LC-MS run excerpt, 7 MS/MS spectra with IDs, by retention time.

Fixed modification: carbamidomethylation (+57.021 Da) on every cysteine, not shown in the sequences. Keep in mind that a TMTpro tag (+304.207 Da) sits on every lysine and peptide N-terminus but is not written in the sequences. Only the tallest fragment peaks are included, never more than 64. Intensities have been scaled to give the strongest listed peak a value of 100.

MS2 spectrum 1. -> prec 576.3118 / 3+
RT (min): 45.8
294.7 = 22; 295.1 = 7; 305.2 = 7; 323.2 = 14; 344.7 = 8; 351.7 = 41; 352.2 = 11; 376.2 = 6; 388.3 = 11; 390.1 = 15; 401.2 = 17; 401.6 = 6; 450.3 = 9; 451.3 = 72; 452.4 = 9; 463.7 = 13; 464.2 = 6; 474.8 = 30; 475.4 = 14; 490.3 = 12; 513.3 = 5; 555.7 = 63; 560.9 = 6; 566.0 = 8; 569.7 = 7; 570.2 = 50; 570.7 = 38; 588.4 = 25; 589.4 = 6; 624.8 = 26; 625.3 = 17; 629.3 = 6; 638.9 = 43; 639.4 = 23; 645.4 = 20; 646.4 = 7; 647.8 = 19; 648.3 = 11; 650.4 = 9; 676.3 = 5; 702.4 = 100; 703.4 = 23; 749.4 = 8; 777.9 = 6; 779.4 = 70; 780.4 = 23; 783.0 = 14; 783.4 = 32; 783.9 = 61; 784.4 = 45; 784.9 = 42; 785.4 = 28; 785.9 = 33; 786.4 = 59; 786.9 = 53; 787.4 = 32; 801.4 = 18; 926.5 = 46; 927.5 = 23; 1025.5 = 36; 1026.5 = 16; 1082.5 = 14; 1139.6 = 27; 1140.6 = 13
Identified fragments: 294.7 = y(2)(2+); 376.2 = b(1); 401.2 = y(5)(2+); 451.3 = y(1); 452.4 = y(1) isotope; 463.7 = b(5)(2+); 474.8 = y(6)(2+); 490.3 = b(2); 513.3 = b(6)(2+); 588.4 = y(2); 589.4 = y(2) isotope; 638.9 = b(9)(2+); 645.4 = y(3); 646.4 = y(3) isotope; 650.4 = b(3); 676.3 = y(9)(2+); 702.4 = y(4); 703.4 = y(4) isotope; 779.4 = b(4); 780.4 = b(4) isotope; 801.4 = y(5); 926.5 = b(5); 927.5 = b(5) isotope; 1025.5 = b(6); 1026.5 = b(6) isotope; 1082.5 = b(7); 1139.6 = b(8); 1140.6 = b(8) isotope
Leading candidate: ANCEFVGGHK (0.99)

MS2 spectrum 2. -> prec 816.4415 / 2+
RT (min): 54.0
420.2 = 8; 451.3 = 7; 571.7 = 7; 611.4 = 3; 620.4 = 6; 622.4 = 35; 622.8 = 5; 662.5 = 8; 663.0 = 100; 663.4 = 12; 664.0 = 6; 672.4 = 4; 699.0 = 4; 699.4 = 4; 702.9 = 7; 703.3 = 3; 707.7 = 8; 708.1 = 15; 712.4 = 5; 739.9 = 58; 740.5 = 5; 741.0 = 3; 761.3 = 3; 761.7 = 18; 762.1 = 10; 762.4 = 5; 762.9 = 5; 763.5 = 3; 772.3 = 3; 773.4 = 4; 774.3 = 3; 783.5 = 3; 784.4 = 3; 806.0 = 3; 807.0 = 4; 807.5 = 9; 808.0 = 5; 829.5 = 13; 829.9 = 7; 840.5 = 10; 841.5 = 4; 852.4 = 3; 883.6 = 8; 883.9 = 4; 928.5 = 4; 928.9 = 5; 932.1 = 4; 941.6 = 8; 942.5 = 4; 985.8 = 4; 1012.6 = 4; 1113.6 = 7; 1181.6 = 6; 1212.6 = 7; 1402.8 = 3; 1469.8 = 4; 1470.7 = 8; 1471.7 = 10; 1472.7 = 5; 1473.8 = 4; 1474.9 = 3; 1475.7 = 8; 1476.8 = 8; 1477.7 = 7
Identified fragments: 420.2 = b(1); 451.3 = y(1); 620.4 = b(3); 762.4 = b(4)-H2O; 807.5 = p-H2O(2+); 852.4 = y(4); 1012.6 = y(5); 1113.6 = y(6); 1181.6 = b(7); 1212.6 = y(7)
Leading candidate: DVTCQCLK (0.90)

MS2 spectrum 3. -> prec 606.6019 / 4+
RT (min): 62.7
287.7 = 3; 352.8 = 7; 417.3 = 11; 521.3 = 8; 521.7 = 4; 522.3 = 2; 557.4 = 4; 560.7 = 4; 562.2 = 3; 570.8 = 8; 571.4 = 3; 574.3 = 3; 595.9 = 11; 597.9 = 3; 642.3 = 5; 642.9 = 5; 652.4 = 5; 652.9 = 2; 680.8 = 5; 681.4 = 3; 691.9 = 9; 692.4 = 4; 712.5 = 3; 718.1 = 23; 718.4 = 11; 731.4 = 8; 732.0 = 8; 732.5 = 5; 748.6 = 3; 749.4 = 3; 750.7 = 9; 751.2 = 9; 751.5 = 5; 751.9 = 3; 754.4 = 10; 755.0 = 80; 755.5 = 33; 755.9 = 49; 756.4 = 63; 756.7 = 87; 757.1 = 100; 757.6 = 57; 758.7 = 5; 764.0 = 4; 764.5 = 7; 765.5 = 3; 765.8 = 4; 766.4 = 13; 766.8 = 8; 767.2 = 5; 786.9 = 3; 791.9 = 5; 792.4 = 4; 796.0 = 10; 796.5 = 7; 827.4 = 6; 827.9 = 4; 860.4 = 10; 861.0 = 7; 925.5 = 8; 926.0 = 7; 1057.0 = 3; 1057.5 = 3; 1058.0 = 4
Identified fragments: 417.3 = y(4)(2+); 557.4 = b(2)-NH3; 570.8 = b(8)(2+); 574.3 = b(2); 642.3 = y(8)(2+); 652.4 = b(9)(2+); 680.8 = b(10)(2+); 691.9 = y(9)(2+); 718.4 = b(14)(3+); 731.4 = b(11)(2+); 750.7 = b(15)(3+); 756.7 = y(10)(2+); 791.9 = y(11)(2+); 796.0 = b(12)(2+); 827.4 = y(12)(2+); 860.4 = b(13)(2+); 925.5 = y(14)(2+)
Leading candidate: LRPVAAEVYGTEEKPR (0.99)

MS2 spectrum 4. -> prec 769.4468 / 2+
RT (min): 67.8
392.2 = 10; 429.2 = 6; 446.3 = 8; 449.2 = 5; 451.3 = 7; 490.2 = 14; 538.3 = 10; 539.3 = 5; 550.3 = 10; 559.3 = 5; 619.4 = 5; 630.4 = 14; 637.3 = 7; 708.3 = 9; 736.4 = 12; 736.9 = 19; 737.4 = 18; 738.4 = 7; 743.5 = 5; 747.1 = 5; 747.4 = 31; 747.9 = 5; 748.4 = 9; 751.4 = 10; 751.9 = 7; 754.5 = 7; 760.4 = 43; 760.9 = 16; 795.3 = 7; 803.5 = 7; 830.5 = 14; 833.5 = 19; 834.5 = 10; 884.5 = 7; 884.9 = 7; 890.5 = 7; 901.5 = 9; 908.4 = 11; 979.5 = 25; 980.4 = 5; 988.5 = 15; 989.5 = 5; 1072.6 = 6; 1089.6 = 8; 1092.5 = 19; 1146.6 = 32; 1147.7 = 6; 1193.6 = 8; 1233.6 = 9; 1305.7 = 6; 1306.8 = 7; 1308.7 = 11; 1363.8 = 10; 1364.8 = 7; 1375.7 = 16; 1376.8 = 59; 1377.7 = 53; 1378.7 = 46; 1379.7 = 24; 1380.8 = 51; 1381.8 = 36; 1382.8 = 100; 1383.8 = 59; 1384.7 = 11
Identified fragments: 392.2 = b(1); 429.2 = y(4)-NH3; 446.3 = y(4); 449.2 = b(2); 451.3 = y(9)(2+); 550.3 = b(3); 559.3 = y(5); 619.4 = b(4)-H2O; 630.4 = y(6); 637.3 = b(4); 708.3 = b(5); 743.5 = y(7); 760.4 = p-H2O(2+); 795.3 = b(6); 830.5 = y(8); 884.5 = y(9)-NH3; 890.5 = b(7)-H2O; 901.5 = y(9); 908.4 = b(7); 979.5 = b(8); 980.4 = b(8) isotope; 988.5 = y(10); 989.5 = y(10) isotope; 1072.6 = y(11)-NH3; 1089.6 = y(11); 1092.5 = b(9); 1146.6 = y(12); 1147.7 = y(12) isotope; 1193.6 = b(10); 1363.8 = b(12); 1364.8 = b(12) isotope
Leading candidate: SGTSASLAITGLR (0.99)

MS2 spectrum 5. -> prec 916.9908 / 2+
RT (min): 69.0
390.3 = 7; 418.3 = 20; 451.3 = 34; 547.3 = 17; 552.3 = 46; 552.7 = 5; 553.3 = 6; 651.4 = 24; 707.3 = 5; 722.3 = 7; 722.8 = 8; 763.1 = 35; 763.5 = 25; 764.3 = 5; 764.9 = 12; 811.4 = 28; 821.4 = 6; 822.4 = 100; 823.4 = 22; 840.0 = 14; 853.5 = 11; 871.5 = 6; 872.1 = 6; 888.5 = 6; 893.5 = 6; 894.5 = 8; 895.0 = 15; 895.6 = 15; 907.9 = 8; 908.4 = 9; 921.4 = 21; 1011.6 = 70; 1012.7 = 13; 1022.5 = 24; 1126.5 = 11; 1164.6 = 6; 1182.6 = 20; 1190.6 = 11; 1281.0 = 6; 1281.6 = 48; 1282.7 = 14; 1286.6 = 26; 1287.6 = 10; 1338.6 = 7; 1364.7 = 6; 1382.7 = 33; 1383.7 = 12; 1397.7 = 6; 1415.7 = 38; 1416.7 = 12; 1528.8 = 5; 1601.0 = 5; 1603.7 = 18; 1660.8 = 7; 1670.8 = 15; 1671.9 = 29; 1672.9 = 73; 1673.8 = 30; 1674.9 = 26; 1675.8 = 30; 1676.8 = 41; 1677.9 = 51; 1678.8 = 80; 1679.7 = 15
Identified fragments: 390.3 = a(1); 418.3 = b(1); 451.3 = y(1); 547.3 = b(2); 552.3 = y(2); 651.4 = y(3); 707.3 = b(3); 811.4 = y(4); 822.4 = b(4); 823.4 = b(4) isotope; 893.5 = a(5); 894.5 = y(5)-H2O; 907.9 = p-H2O(2+); 921.4 = b(5); 1011.6 = y(6); 1012.7 = y(6) isotope; 1022.5 = b(6); 1126.5 = y(7); 1164.6 = b(7)-H2O; 1182.6 = b(7); 1281.6 = b(8); 1282.7 = b(8) isotope; 1286.6 = y(8); 1287.6 = y(8) isotope; 1364.7 = b(9)-H2O; 1382.7 = b(9); 1383.7 = b(9) isotope; 1397.7 = y(9)-H2O; 1415.7 = y(9); 1416.7 = y(9) isotope
Leading candidate: LECDVTCVTK (0.99)

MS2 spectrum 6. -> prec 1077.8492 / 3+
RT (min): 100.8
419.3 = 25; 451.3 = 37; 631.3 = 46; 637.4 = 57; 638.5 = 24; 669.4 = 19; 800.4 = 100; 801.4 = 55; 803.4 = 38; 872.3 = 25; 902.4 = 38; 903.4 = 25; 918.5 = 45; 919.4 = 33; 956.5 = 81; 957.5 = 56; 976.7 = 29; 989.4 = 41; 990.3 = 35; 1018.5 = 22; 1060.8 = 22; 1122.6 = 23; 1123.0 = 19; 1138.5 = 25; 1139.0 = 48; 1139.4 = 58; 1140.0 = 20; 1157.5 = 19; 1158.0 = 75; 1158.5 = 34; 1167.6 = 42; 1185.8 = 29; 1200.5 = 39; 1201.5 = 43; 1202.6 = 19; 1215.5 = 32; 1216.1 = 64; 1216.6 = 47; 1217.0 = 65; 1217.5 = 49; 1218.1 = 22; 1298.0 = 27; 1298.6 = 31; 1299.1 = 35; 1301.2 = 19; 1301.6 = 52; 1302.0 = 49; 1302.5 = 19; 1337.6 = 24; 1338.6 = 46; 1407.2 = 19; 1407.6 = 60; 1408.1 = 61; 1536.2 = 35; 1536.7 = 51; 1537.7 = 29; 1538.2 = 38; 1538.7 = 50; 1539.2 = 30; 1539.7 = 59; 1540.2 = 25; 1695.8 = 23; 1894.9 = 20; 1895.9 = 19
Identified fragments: 419.3 = b(1); 451.3 = y(1); 631.3 = b(3); 637.4 = y(2); 638.5 = y(2) isotope; 669.4 = y(8)(2+); 800.4 = y(3); 801.4 = y(3) isotope; 803.4 = b(5); 902.4 = b(6); 903.4 = b(6) isotope; 956.5 = y(5); 957.5 = y(5) isotope; 989.4 = b(7); 1139.0 = b(17)(2+); 1158.0 = b(18)-H2O(2+); 1200.5 = y(7); 1215.5 = y(17)(2+); 1217.0 = b(19)(2+); 1298.0 = b(20)(2+); 1301.6 = y(19)(2+); 1337.6 = y(8); 1407.6 = y(21)(2+); 1537.7 = y(10); 1894.9 = b(14); 1895.9 = b(14) isotope
Leading candidate: NPDGDVSPWCYVAEHEDGVYWK (0.99)

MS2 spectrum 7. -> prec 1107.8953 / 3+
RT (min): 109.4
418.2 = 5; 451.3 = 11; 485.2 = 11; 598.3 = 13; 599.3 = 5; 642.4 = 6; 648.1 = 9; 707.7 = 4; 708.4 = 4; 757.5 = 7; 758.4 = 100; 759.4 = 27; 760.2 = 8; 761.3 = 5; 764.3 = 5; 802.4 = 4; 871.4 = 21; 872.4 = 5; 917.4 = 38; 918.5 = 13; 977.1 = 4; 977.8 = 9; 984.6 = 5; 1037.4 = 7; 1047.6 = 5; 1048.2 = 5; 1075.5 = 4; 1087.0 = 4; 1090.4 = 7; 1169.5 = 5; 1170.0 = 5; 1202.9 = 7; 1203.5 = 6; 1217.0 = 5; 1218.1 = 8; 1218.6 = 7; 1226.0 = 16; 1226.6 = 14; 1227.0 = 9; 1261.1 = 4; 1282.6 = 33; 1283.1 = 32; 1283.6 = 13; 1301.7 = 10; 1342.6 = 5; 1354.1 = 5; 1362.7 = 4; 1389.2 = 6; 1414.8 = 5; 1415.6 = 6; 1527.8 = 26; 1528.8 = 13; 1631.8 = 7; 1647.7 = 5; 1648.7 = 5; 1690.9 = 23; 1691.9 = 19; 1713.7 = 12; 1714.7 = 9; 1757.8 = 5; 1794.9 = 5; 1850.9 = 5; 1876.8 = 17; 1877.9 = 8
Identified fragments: 418.2 = b(1); 451.3 = y(1); 598.3 = y(2); 599.3 = y(2) isotope; 758.4 = y(3); 759.4 = y(3) isotope; 764.3 = b(12)(2+); 802.4 = b(5); 871.4 = y(4); 872.4 = y(4) isotope; 917.4 = b(6); 918.5 = b(6) isotope; 984.6 = y(5); 1047.6 = b(16)(2+); 1075.5 = y(14)(2+); 1169.5 = b(18)(2+); 1217.0 = b(19)-H2O(2+); 1226.0 = b(19)(2+); 1282.6 = b(20)(2+); 1301.7 = b(10); 1342.6 = y(8); 1362.7 = b(21)(2+); 1414.8 = b(11); 1415.6 = b(11) isotope; 1527.8 = b(12); 1528.8 = b(12) isotope; 1631.8 = y(10); 1690.9 = b(13); 1691.9 = b(13) isotope; 1794.9 = y(11); 1850.9 = b(14)
Leading candidate: IAGQQDPGTELLYCENEDLICFK (0.99)

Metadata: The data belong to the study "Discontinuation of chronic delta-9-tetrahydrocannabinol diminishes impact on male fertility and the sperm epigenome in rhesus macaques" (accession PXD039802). organism=Macaca mulatta. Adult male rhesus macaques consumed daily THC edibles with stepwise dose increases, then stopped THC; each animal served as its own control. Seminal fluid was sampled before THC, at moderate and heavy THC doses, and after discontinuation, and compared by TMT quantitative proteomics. Experimental condition: run type: fraction series; material: seminal fluid; mixed conditions: pre-THC, moderate THC, heavy THC and post-discontinuation samples plus pooled reference. The digesting enzyme was trypsin. Data were collected on Orbitrap Fusion. Low-resolution MS/MS; allow 0.5 m/z on fragment masses.